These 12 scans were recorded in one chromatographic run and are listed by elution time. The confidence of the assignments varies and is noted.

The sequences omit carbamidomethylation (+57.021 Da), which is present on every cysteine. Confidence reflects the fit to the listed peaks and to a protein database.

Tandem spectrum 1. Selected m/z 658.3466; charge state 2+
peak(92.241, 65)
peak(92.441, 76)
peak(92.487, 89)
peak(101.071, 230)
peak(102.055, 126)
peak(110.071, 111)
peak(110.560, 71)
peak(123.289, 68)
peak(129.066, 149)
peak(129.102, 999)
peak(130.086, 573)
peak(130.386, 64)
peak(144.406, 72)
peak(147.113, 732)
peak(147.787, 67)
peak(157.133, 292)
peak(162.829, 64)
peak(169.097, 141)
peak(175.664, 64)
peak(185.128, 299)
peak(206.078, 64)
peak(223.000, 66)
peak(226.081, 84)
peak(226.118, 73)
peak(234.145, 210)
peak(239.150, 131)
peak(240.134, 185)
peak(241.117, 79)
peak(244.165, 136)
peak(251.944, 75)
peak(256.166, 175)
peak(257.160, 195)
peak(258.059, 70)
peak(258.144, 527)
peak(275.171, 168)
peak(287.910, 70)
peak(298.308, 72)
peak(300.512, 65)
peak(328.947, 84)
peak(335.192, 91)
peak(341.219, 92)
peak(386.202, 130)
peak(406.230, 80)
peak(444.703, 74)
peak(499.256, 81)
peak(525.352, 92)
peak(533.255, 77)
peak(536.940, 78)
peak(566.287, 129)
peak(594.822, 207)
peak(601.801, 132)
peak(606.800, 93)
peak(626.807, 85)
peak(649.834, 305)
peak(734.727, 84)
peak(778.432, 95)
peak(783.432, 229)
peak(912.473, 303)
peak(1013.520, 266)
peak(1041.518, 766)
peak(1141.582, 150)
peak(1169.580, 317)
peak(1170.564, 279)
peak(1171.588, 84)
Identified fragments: y1 +K at 147.113, y2 +Q at 275.171, y4 +EE at 533.255, y9^2 at 566.287, y10^2 +A at 601.801, b2 +LA at 185.128, b3 +A at 256.166, b5 +LR at 525.352, b7 +EE at 783.432, b8 +E at 912.473, b9 +E at 1041.518, b10 +Q at 1169.580, y1-H2O at 129.102, y1-NH3 at 130.086, y2-H2O at 257.160, y2-NH3 at 258.144, y3-H2O at 386.202, a2 at 157.133, a9 at 1013.520, a10 at 1141.582, prec-NH3^2 at 649.834, immonium Q at 101.071, immonium E at 102.055
Peptide call: LAALREEEEQK (almost certain, 99%)
Monoisotopic mass: 1314.6779 Da

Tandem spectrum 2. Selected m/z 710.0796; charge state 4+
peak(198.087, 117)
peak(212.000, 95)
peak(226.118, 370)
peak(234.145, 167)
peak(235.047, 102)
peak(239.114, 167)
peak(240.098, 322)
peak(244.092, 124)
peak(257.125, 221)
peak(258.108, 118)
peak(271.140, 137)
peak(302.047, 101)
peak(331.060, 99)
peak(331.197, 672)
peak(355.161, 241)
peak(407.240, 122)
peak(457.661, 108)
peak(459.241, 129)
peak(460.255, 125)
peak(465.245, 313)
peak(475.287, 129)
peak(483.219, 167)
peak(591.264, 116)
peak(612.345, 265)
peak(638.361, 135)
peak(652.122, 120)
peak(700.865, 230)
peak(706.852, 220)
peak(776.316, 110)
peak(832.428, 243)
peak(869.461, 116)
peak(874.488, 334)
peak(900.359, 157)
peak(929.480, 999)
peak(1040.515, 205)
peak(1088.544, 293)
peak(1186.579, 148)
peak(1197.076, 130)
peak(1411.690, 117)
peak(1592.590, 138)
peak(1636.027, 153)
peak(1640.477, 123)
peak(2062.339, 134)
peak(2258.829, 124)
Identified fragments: y2 +SK at 234.145, y4 +IQ at 475.287, y5 +H at 612.345, y7 +GY at 832.428, y8 +P at 929.480, y8^2 at 465.245, y10 +EQ at 1186.579, y12 +PQ at 1411.690, b3 +AAQ at 271.140, y9-NH3 at 1040.515, internal PQE at 355.161, internal QPQE at 483.219
Peptide call: AAQQQENYNHNQPQEQPGYHIQSK (highly likely, 90%)
Monoisotopic mass: 2836.2913 Da

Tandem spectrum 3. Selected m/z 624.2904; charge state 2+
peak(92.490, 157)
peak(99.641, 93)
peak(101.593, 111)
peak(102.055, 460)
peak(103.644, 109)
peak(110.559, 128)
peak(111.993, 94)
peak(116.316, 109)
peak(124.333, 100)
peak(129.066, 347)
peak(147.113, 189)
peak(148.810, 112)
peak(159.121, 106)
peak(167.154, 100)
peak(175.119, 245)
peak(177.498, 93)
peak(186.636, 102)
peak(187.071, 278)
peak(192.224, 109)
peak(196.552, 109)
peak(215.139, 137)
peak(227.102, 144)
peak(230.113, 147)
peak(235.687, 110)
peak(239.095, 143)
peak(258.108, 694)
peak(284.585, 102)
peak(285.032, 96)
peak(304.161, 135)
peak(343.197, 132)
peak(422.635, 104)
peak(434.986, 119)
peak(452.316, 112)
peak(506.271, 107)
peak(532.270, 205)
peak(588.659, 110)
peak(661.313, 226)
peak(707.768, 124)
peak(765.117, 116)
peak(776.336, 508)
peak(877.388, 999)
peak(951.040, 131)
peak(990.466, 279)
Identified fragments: y1 +R at 175.119, y2 +E at 304.161, y4 +EV at 532.270, y5 +E at 661.313, y6 +D at 776.336, y7 +T at 877.388, y8 +L at 990.466, b2 +AG at 129.066, b3 +E at 258.108, a3 at 230.113, internal GE at 187.071, internal LT at 215.139, immonium E at 102.055
Peptide call: AGELTDEEVER (almost certain, 99%)
Monoisotopic mass: 1246.5677 Da

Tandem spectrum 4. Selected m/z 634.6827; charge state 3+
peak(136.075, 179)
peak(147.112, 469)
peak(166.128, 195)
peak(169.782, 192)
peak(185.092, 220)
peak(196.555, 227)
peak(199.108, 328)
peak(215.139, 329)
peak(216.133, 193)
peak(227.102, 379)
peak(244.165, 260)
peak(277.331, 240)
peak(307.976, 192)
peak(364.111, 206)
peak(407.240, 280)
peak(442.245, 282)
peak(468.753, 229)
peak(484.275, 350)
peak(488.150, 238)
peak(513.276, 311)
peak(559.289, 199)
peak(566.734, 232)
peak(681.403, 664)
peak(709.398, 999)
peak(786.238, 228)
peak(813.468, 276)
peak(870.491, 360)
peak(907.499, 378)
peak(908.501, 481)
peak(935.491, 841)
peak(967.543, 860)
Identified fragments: y1 +K at 147.112, y7 at 813.468, y7^2 at 407.240, y8 +G at 870.491, y9 +P at 967.543, y9^2 at 484.275, b4 at 513.276, b6 +PV at 709.398, b8 +PE at 935.491, a2 at 215.139, a6 at 681.403, a8 at 907.499, internal PE-CO at 199.108, internal PE at 227.102
Peptide call: LENRPVPEPGPDEVLLK (highly likely, 90%)
Monoisotopic mass: 1901.0258 Da

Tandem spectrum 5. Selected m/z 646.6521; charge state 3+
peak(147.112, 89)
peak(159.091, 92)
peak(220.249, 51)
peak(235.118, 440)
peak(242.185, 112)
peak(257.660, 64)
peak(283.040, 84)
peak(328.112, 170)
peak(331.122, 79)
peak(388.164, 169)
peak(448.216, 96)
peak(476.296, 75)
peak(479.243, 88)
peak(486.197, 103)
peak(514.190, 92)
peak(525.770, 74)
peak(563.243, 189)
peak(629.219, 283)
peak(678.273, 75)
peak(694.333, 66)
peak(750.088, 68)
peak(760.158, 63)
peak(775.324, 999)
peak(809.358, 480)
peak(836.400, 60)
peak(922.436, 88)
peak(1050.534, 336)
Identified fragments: y1 +K at 147.112, y3 +WD at 448.216, y4 +D at 563.243, y5 +D at 678.273, y6 +P at 775.324, y6^2 at 388.164, b2 +LK at 242.185, b4 +PH at 476.296, b9 at 1050.534, b9^2 at 525.770, y5-NH3^2 at 331.122, internal PH at 235.118, internal PDD at 328.112, internal PHLM at 479.243, internal PDDW at 514.190, internal PDDWD at 629.219, internal PHLMSQ at 694.333, immonium W at 159.091
Peptide call: LKPHLMSQDIPDDWDK (almost certain, 99%)
Monoisotopic mass: 1936.9353 Da

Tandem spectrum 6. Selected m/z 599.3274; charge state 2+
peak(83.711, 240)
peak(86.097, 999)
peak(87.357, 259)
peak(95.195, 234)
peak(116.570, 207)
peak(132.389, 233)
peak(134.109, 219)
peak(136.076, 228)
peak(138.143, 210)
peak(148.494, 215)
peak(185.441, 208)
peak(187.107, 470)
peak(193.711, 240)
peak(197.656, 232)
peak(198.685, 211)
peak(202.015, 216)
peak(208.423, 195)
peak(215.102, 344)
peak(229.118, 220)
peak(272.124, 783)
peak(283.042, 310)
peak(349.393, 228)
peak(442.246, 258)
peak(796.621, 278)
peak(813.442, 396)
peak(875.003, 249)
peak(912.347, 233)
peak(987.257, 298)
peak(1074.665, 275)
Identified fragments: y8 at 813.442, b2 +DV at 215.102, b3 +G at 272.124, a2 at 187.107, immonium L/I at 86.097
Peptide call: DVGLPNIEAAAK (highly likely, 90%)
Monoisotopic mass: 1196.6401 Da

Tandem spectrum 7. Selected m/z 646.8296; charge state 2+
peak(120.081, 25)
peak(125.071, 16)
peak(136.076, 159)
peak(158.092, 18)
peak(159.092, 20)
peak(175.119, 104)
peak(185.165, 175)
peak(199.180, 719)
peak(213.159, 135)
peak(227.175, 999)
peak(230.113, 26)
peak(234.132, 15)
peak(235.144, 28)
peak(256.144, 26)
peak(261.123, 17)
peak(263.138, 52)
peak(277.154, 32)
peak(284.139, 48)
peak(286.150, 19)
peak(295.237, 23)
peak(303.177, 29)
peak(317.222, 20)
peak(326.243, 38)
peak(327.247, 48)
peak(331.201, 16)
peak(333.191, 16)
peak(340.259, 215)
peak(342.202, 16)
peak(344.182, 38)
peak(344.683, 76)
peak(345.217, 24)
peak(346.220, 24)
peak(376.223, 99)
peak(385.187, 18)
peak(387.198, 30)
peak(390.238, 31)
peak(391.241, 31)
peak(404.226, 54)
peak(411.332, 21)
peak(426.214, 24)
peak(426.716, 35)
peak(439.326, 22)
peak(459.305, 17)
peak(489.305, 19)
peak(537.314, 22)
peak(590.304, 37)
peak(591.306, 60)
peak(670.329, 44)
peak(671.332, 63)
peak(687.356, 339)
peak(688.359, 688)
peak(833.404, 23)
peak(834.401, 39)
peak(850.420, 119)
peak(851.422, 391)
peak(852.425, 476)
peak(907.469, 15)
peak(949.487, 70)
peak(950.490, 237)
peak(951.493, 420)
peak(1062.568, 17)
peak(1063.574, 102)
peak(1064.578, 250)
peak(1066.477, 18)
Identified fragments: y2 +WK at 333.191, y3 +A at 404.226, y9 at 1066.477, b2 +IL at 227.175, b3 +D at 342.202, y3-NH3 at 387.198, a2 at 199.180, immonium F at 120.081, immonium W at 159.092
Peptide call: ILDVDFDAAWK (highly likely, 95%)
Monoisotopic mass: 1291.6449 Da

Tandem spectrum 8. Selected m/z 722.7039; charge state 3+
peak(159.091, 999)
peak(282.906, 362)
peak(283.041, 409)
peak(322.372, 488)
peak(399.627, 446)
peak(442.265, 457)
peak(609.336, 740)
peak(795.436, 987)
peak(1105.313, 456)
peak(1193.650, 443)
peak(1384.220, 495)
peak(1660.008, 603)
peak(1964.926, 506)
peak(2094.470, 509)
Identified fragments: y5 at 609.336, y7 +SV at 795.436, y11 at 1193.650, immonium W at 159.091
Peptide call: TNSFTVHWLSPTSVITGYR (about even, 60%)

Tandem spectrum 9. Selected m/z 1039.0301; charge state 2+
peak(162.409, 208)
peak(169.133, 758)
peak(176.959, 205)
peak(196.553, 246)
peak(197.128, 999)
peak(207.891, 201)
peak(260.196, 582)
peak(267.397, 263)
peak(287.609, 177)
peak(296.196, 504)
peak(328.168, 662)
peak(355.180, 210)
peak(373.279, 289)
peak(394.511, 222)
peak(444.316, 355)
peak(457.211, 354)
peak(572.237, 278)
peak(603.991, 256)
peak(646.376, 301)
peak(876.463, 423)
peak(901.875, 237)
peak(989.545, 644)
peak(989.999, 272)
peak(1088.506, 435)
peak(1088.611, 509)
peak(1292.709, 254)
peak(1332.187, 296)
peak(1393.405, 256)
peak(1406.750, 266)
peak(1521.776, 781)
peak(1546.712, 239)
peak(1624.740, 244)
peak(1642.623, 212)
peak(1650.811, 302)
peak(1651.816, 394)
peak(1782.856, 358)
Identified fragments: y2 +LK at 260.196, y3 +I at 373.279, y4 +A at 444.316, y6 +SD at 646.376, y8 +TE at 876.463, y9 +L at 989.545, y10 +V at 1088.611, y12 +GF at 1292.709, y13 +N at 1406.750, y14 +D at 1521.776, y15 +E at 1650.811, b2 +VP at 197.128, b3 +V at 296.196, b10 at 1088.506, a2 at 169.133, internal PVM at 328.168, internal PVME at 457.211, internal PVMED at 572.237, y15+i at 1651.816
Peptide call: VPVMEDNGFVLTESDAILK (almost certain, 99%)
Monoisotopic mass: 2076.0449 Da

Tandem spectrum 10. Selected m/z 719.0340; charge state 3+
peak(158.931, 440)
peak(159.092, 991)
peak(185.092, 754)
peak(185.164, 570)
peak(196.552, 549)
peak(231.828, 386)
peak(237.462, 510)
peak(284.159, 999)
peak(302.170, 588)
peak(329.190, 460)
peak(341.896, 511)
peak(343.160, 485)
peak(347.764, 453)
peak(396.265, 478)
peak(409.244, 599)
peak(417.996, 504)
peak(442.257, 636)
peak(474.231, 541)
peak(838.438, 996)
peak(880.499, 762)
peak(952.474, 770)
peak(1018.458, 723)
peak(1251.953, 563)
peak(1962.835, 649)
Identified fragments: y3 +VYK at 409.244, y7 at 838.438, y8 +N at 952.474, b3 +TTV at 302.170, b2-H2O at 185.092, b3-H2O at 284.159, internal DIN at 343.160
Peptide call: TTVLLADINDFNSVNEVYK (about even, 60%)

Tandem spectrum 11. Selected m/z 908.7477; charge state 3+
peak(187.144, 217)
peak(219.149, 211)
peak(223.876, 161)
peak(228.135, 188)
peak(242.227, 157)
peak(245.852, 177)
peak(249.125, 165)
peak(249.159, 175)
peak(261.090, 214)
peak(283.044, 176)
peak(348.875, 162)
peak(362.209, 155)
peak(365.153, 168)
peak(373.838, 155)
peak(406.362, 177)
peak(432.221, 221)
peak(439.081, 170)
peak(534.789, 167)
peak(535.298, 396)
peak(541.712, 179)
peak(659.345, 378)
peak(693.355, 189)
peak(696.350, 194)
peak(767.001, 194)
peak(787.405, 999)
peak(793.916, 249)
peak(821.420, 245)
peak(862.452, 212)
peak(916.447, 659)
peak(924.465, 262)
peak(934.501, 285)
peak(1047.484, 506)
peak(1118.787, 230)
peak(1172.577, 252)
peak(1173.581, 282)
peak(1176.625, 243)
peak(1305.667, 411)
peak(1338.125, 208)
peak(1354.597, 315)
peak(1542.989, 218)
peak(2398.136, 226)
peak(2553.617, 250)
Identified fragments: y4 at 432.221, y6 +VQ at 659.345, y8 +GA at 787.405, y9 +E at 916.447, y10 +M at 1047.484, y13 +SGY at 1354.597, a2 at 249.159, internal GAV at 228.135
Peptide call: LYFAGTETATEWSGYMEGAVQAGER (highly likely, 90%)
Monoisotopic mass: 2723.2173 Da

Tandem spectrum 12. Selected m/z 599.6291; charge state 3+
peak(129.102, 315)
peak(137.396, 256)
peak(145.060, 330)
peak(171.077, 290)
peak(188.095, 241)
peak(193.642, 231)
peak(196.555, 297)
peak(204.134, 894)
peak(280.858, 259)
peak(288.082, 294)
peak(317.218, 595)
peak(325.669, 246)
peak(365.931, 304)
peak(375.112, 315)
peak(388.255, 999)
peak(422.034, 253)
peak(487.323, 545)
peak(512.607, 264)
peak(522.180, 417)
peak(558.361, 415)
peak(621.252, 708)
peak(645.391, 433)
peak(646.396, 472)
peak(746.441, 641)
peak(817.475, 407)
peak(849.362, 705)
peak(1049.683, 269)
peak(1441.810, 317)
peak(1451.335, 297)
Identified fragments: y2 +GK at 204.134, y3 +L at 317.218, y4 +A at 388.255, y5 +V at 487.323, y6 +A at 558.361, y7 +S at 645.391, y8 +T at 746.441, y9 +A at 817.475, b3 +DGD at 288.082, b4 +S at 375.112, b5 +F at 522.180, b6 +V at 621.252, b8 +LD at 849.362, y1-H2O at 129.102, a2 at 145.060
Peptide call: DGDSFVLDMATSAVALGK (almost certain, 99%)
Monoisotopic mass: 1795.8662 Da

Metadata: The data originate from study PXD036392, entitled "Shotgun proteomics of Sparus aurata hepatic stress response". The specimen is from Sparus aurata. Recorded for this sample: material: liver; trial: overcrowding; time: 54 days. Digest: trypsin. Instrument = Q Exactive.